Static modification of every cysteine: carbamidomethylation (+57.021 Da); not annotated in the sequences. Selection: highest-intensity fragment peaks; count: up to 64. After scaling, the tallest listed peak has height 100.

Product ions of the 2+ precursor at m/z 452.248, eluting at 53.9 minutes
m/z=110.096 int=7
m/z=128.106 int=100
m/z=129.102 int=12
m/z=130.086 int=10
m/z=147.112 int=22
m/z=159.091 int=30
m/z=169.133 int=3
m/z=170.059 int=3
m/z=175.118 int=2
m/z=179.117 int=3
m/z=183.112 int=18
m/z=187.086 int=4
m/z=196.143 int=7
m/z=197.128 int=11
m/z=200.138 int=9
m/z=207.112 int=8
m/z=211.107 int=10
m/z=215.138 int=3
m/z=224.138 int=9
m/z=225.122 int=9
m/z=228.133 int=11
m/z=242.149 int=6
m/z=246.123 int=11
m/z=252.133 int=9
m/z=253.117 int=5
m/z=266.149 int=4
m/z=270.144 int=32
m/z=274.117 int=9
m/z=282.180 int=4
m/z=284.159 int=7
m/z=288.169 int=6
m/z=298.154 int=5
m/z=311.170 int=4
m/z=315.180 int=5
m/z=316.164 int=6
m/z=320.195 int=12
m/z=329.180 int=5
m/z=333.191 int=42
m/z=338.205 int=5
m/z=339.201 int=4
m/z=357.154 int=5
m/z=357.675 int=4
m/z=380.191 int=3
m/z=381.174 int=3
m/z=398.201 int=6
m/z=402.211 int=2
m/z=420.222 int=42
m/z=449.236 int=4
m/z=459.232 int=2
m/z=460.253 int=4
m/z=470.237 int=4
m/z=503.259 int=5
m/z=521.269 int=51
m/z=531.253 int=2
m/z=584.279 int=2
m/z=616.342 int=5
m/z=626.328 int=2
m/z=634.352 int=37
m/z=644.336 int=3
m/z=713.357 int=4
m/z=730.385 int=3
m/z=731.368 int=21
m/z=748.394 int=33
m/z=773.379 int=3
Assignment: [+42.0106]-LNLTSWK
Estimated probability: 85%
Mods: acetylation on the N-terminus
Formula: C42H66N10O12
Bond coverage: 6 of 6
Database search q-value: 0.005
From protein: Myeloperoxidase (Mpo, P11247)
Residues: 710-716
Organism: Mus musculus
Precursor neutral mass: 902.481 Da
Residues the ladder does not order: none
Fragment assignments:
m/z=110.096 int=7 id=unassigned
m/z=128.106 int=100 id=a1
m/z=129.102 int=12 id=y1-H2O
m/z=130.086 int=10 id=y1-NH3
m/z=147.112 int=22 id=y1
m/z=159.091 int=30 id=imm. W
m/z=169.133 int=3 id=unassigned
m/z=170.059 int=3 id=unassigned
m/z=175.118 int=2 id=unassigned
m/z=179.117 int=3 id=unassigned
m/z=183.112 int=18 id=unassigned
m/z=187.086 int=4 id=unassigned
m/z=196.143 int=7 id=unassigned
m/z=197.128 int=11 id=LT-H2O internal
m/z=200.138 int=9 id=NL-CO internal
m/z=207.112 int=8 id=unassigned
m/z=211.107 int=10 id=unassigned
m/z=215.138 int=3 id=LT internal
m/z=224.138 int=9 id=unassigned
m/z=225.122 int=9 id=unassigned
m/z=228.133 int=11 id=NL internal
m/z=242.149 int=6 id=a2
m/z=246.123 int=11 id=SW-CO internal
m/z=252.133 int=9 id=b2-H2O
m/z=253.117 int=5 id=b2-NH3
m/z=266.149 int=4 id=unassigned
m/z=270.144 int=32 id=b2
m/z=274.117 int=9 id=SW internal
m/z=282.180 int=4 id=unassigned
m/z=284.159 int=7 id=unassigned
m/z=288.169 int=6 id=unassigned
m/z=298.154 int=5 id=unassigned
m/z=311.170 int=4 id=NLT-H2O internal
m/z=315.180 int=5 id=y2-H2O
m/z=316.164 int=6 id=y2-NH3
m/z=320.195 int=12 id=unassigned
m/z=329.180 int=5 id=NLT internal
m/z=333.191 int=42 id=y2
m/z=338.205 int=5 id=unassigned
m/z=339.201 int=4 id=unassigned
m/z=357.154 int=5 id=unassigned
m/z=357.675 int=4 id=unassigned
m/z=380.191 int=3 id=unassigned
m/z=381.174 int=3 id=unassigned
m/z=398.201 int=6 id=unassigned
m/z=402.211 int=2 id=y3-H2O
m/z=420.222 int=42 id=y3
m/z=449.236 int=4 id=unassigned
m/z=459.232 int=2 id=unassigned
m/z=460.253 int=4 id=unassigned
m/z=470.237 int=4 id=unassigned
m/z=503.259 int=5 id=y4-H2O
m/z=521.269 int=51 id=y4
m/z=531.253 int=2 id=unassigned
m/z=584.279 int=2 id=unassigned
m/z=616.342 int=5 id=y5-H2O
m/z=626.328 int=2 id=unassigned
m/z=634.352 int=37 id=y5
m/z=644.336 int=3 id=unassigned
m/z=713.357 int=4 id=unassigned
m/z=730.385 int=3 id=y6-H2O
m/z=731.368 int=21 id=y6-NH3
m/z=748.394 int=33 id=y6
m/z=773.379 int=3 id=unassigned

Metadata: The sample analysed here came from Mus musculus. Experimental condition: material: neutrophils; treatment: fMLP; bait GST-Rac1-G15A; extract: GST-Rac1-G15A pull-down, high-pH reversed-phase fractions. Proteins were subjected to digestion with trypsin. Setup: Orbitrap Fusion Lumos, HCD.